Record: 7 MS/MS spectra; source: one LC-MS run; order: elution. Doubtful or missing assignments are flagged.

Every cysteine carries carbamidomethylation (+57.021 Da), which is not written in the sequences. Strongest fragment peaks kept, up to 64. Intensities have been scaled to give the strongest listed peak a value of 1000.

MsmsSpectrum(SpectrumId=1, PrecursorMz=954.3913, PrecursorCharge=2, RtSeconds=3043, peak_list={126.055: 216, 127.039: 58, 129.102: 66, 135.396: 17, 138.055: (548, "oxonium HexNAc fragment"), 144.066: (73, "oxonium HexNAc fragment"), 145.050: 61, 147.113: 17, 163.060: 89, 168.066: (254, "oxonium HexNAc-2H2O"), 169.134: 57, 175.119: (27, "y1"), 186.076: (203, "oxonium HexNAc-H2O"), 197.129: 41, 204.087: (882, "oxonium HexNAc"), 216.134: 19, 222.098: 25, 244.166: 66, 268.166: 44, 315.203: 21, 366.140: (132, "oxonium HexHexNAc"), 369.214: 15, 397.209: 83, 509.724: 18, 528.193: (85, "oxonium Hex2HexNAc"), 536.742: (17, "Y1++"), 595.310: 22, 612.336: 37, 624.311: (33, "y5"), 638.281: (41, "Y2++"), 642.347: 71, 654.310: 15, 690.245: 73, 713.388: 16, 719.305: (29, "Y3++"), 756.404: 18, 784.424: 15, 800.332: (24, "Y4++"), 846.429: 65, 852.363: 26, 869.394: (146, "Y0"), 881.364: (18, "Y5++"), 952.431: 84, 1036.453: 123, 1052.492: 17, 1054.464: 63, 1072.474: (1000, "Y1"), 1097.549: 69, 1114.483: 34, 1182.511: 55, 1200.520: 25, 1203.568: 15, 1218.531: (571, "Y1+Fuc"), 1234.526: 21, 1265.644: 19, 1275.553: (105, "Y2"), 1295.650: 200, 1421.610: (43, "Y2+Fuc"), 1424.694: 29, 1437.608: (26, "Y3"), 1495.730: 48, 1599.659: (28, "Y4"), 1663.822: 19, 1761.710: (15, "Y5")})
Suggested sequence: N[+1038.3751]MTSNFR - 90%
Mass error: +3.6 ppm; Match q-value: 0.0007; Taxon: Bombyx mori

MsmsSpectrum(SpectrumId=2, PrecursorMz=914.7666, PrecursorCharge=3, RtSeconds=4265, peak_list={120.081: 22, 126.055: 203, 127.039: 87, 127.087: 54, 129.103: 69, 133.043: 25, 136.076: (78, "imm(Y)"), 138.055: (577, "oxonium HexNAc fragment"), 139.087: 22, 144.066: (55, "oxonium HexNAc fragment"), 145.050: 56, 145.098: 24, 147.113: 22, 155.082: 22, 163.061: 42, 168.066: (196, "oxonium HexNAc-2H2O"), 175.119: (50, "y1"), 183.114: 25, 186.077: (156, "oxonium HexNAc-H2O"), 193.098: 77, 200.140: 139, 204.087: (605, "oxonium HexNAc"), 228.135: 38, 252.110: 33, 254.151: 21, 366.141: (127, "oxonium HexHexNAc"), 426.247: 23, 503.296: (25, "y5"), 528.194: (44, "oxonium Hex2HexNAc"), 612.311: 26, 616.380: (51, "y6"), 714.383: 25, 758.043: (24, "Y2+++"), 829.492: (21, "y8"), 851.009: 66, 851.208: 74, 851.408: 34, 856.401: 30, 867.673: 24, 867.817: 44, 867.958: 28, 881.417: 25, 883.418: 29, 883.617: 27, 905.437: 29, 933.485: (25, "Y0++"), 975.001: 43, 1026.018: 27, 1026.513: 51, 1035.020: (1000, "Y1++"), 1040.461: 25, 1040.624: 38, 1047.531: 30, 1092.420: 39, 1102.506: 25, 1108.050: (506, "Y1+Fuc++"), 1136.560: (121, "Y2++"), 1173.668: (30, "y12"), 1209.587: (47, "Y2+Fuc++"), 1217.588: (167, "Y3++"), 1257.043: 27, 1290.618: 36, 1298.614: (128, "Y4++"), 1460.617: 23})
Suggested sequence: SRYGN[+876.3223]DTATANVIVTGAR - 90%
Mass error: +6.0 ppm; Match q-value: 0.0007; Taxon: Bombyx mori

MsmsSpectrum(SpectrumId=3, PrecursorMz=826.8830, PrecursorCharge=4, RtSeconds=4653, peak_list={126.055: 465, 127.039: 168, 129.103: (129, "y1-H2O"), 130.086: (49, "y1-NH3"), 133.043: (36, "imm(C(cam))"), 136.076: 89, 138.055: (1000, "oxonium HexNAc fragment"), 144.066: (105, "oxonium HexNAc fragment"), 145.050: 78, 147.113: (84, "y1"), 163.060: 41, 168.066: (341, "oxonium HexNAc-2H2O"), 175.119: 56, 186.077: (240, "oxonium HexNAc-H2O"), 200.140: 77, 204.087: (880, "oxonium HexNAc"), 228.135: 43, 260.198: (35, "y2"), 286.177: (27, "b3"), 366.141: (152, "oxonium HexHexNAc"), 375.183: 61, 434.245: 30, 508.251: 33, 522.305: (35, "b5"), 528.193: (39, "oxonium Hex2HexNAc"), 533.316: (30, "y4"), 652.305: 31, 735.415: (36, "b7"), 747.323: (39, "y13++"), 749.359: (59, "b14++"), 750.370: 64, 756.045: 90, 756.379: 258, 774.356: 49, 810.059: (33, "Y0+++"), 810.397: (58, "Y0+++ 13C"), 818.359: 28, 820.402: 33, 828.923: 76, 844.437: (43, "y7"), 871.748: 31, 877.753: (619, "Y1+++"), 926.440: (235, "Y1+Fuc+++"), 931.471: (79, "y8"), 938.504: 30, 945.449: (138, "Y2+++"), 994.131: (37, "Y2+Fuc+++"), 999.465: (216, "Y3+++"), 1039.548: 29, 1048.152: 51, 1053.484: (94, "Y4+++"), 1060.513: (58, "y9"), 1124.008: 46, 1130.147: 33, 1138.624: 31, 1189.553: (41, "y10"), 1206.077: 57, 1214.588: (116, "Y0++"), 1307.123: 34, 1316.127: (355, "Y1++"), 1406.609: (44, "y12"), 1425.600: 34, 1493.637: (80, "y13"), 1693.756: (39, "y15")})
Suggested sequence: LATVHNVTVSGCEESSSHCILK carrying about 876 Da of N-glycan of unsettled composition - 90%

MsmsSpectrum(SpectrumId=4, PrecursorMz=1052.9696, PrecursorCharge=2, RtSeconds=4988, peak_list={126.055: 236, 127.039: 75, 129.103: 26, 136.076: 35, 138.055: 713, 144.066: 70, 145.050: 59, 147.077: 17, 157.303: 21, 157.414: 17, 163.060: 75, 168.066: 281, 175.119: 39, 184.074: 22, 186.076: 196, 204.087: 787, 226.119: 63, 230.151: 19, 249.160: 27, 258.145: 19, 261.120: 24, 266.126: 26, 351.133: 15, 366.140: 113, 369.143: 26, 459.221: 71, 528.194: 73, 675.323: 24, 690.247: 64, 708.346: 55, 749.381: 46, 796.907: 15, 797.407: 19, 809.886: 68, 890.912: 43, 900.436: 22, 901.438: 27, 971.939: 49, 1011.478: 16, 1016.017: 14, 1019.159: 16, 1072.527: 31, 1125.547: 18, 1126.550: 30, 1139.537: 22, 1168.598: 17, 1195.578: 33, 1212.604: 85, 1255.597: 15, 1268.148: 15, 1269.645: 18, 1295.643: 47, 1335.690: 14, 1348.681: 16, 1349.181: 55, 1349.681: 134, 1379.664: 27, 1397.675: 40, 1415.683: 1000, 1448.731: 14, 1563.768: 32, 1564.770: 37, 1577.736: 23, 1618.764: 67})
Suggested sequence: not identified

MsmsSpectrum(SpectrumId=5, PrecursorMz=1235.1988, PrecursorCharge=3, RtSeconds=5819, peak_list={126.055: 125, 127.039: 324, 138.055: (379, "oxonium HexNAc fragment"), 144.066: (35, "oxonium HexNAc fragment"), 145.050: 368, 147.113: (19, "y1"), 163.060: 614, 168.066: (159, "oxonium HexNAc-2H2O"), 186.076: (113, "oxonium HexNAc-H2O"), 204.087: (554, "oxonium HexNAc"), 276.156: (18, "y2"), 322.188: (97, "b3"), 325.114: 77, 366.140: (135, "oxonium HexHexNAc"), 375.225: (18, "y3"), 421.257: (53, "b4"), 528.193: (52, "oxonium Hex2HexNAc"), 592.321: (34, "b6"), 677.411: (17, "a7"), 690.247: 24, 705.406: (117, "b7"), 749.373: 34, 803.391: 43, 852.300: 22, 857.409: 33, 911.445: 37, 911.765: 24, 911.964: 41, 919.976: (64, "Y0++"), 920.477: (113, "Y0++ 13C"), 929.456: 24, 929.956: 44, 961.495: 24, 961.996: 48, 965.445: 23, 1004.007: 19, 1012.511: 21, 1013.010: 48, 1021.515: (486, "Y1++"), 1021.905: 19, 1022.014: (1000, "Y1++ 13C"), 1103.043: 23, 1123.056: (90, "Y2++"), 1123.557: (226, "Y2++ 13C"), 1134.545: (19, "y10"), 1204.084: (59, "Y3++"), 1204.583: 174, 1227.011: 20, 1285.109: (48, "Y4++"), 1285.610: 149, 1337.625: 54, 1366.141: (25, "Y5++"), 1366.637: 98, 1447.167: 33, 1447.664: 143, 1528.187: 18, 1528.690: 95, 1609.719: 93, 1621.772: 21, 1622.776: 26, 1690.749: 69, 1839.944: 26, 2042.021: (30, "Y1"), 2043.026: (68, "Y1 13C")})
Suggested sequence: AIHVGNLPFNN[+1864.6342]GTEVEK - 90%
Mass error: +2.2 ppm; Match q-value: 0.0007; Taxon: Bombyx mori

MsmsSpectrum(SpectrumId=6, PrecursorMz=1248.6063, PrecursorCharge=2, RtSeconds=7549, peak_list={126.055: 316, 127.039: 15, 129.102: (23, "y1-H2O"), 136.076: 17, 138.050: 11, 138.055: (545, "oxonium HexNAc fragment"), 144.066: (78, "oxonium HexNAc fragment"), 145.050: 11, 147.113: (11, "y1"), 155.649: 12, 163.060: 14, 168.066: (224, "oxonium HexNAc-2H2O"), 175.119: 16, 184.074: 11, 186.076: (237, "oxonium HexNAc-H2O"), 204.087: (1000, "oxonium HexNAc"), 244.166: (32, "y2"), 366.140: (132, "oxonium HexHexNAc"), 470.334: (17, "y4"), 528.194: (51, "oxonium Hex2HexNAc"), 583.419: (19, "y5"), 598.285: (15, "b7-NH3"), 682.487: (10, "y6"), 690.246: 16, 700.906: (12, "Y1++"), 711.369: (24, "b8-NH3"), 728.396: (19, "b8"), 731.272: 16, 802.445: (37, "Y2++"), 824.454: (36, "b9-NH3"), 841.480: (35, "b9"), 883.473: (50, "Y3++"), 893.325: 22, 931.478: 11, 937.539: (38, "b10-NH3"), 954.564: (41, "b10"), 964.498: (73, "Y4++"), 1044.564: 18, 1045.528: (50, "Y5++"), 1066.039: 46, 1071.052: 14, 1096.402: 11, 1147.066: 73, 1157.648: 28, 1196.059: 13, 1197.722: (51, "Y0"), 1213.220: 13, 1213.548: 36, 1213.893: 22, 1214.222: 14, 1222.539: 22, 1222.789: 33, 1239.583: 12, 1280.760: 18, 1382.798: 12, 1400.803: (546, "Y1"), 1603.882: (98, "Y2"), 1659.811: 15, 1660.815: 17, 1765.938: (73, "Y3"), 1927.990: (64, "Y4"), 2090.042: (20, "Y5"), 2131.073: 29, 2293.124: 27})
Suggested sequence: GGN[+1298.4760]SSLVILLPK - 90%
Mass error: +3.7 ppm; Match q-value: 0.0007

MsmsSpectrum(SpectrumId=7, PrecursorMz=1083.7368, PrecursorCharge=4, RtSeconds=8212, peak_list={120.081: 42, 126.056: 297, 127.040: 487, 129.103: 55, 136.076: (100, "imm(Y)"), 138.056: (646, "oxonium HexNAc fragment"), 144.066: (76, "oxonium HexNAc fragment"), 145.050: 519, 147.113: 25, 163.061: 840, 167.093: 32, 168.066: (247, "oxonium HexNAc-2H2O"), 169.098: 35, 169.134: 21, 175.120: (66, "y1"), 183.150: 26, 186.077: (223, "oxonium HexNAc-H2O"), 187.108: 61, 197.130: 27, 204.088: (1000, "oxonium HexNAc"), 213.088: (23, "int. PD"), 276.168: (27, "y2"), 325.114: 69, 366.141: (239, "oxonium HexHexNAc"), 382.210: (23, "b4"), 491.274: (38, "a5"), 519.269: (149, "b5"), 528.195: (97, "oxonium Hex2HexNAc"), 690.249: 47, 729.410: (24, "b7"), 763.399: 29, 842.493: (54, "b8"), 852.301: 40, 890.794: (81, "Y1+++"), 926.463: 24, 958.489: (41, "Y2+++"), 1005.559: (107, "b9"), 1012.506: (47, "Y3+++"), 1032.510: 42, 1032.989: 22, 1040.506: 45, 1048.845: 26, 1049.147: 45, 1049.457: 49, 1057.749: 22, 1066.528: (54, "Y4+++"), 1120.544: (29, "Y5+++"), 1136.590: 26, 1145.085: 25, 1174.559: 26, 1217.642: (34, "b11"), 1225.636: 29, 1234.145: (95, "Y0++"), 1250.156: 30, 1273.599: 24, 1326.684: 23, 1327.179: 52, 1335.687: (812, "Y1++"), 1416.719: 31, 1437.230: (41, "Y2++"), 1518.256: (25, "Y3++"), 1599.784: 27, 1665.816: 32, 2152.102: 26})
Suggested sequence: GNPIHPILYPDVNSLNYGN[+1864.6342]LTR - 90%
Mass error: +4.2 ppm; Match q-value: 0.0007

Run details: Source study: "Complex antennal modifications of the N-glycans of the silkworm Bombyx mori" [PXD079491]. The biological material was derived from Bombyx mori. Conditions of this sample: extract: HILIC glycopeptide enrichment, trypsin in-solution digest. Proteolysis: trypsin. Mass spectrometer: Q Exactive HF. Fragmentation method: HCD.